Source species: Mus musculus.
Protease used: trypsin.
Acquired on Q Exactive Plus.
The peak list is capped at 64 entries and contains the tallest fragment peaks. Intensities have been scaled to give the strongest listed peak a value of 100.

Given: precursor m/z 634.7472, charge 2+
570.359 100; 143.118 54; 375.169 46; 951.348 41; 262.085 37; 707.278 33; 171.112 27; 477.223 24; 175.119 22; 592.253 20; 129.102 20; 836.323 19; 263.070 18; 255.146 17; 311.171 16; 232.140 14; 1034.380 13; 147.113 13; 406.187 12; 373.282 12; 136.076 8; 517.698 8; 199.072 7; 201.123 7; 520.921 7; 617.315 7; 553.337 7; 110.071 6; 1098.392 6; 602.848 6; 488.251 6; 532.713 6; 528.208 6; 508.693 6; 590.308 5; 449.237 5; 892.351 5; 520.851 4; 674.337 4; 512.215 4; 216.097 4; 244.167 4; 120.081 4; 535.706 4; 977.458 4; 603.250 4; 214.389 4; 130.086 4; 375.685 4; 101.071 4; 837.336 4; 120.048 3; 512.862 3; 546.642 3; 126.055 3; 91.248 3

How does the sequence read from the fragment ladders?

A precursor at m/z 634.7472 with charge 2+ means a neutral mass of 1267.480 Da.

y ions read from the C-terminal end; the starting point is water plus a proton (19.018):
y1 175.119: +156.101 = R
y2 232.140: +57.021 = G
y(n) 406.187: +174.047 = tentatively S + S
y(n) 477.223: +71.036 = A
y(n) 592.253: +115.030 = D
y(n) 707.278: +115.025 = D
y(n) 836.323: +129.045 = E
y(n) 951.348: +115.025 = D
y(n) 1098.392: +147.044 = M(+15.99)
Delta (MH+ - last y): 170.10 = a gap that fits A + V, or G + L/I (order open)

Sequence with mass gaps: [170.10 Da]M[Oxidation]DEDDA[174.047 Da]GR.

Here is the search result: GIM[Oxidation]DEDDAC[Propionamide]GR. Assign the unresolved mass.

The gap of 170.10 is GI, calculated 170.106.
The gap of 174.047 is C[Propionamide], calculated 174.046.
Peptide mass: 1267.481 Da (calculated).

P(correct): 0.90
Labelled peaks:
y_1	175.119
y_2	232.140
y_3	406.187
y_4	477.223
y_5	592.253
y_6	707.278
y_7	836.323
y_8	951.348
y_9	1098.392
b_2	171.112
y_9-CH4SO	1034.380
a_2	143.118